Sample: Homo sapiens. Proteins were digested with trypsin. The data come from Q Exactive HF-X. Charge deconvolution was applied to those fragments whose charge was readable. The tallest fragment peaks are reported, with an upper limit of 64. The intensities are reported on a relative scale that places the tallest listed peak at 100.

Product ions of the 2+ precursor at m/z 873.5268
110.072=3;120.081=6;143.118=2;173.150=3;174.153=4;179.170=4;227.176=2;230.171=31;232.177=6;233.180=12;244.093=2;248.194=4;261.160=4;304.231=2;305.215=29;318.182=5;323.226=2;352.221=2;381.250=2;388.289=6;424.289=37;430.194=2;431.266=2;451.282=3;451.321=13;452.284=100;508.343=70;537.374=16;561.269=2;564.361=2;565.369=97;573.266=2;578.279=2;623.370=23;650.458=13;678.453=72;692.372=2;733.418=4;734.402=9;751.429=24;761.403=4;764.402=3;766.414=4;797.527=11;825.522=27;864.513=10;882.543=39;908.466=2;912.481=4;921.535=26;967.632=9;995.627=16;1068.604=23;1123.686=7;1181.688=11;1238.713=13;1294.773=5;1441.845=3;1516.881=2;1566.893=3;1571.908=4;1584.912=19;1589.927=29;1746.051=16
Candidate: (tmtpro)-FLLFGIQDGK(tmtpro) [high]
Modifications: a TMTpro tag on the N-terminus and a TMTpro tag on K10
Precursor error: +1.0 ppm
Matched intensity: 81%
Backbone bonds with an ion: 9 of 9
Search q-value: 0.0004
From protein: Tenascin-X (TNXB, P22105)
Position in protein: 1643-1652
Species: Homo sapiens
Order not fixed by the main ion series: none
Fragment annotation:
110.072=3 = ?;120.081=6 = imm F;143.118=2 = ?;173.150=3 = ?;174.153=4 = ?;179.170=4 = ?;227.176=2 = LL internal;230.171=31 = ?;232.177=6 = ?;233.180=12 = ?;244.093=2 = QD internal;248.194=4 = ?;261.160=4 = LF internal;304.231=2 = ?;305.215=29 = tag ion;318.182=5 = LFG internal;323.226=2 = ?;352.221=2 = ?;381.250=2 = ?;388.289=6 = ?;424.289=37 = a1;430.194=2 = ?;431.266=2 = LLFG internal;451.282=3 = ?;451.321=13 = y1;452.284=100 = b1;508.343=70 = y2;537.374=16 = a2;561.269=2 = ?;564.361=2 = ?;565.369=97 = b2;573.266=2 = ?;578.279=2 = ?;623.370=23 = y3;650.458=13 = a3;678.453=72 = b3;692.372=2 = ?;733.418=4 = y4-H2O;734.402=9 = y4-NH3;751.429=24 = y4;761.403=4 = ?;764.402=3 = ?;766.414=4 = ?;797.527=11 = a4;825.522=27 = b4;864.513=10 = y5;882.543=39 = b5;908.466=2 = ?;912.481=4 = ?;921.535=26 = y6;967.632=9 = a6;995.627=16 = b6;1068.604=23 = y7;1123.686=7 = b7;1181.688=11 = y8;1238.713=13 = b8;1294.773=5 = y9;1441.845=3 = ?;1516.881=2 = ?;1566.893=3 = ?;1571.908=4 = ?;1584.912=19 = ?;1589.927=29 = ?;1746.051=16 = parent